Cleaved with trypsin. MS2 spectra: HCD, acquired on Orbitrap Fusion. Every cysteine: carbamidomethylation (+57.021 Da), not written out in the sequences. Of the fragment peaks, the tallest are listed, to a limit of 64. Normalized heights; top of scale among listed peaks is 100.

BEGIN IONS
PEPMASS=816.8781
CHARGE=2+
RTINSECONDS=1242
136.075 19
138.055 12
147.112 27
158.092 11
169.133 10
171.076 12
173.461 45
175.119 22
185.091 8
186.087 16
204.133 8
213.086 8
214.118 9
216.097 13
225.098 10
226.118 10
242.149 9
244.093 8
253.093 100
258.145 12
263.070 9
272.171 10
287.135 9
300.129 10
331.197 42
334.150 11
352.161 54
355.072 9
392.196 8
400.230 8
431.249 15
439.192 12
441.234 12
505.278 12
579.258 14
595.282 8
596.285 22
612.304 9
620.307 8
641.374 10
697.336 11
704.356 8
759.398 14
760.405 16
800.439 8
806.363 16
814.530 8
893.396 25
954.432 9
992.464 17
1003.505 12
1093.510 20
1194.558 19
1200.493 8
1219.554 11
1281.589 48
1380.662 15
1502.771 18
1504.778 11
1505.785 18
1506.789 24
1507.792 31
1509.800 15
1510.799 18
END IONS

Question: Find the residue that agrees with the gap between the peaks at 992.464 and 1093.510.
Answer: Taking the difference yields 101.046, in agreement with threonine (T), residue mass 101.048.

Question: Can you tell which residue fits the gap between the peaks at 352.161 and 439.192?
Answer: The gap is 87.031, which matches serine (S), residue mass 87.032.

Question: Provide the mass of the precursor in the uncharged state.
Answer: 1631.742 Da, which is the difference m/z − 1.00728 multiplied by 2.

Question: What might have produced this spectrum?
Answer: {"DHVSTTVSPMCGVSR": "99%"}

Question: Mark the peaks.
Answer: 175.119 = y1; 806.363 = y7; 893.396 = y8; 992.464 = y9; 1093.510 = y10; 1194.558 = y11; 1281.589 = y12; 1380.662 = y13; 253.093 = b2; 352.161 = b3; 439.192 = b4; 158.092 = y1-17; 400.230 = y4-18; 334.150 = b3-18; 225.098 = a2

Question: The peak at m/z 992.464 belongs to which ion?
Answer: m/z 992.464 is identified as y9, representing the last 9 residues (VSPMCGVSR), charge 1+.

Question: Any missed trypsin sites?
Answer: Missed cleavages: none.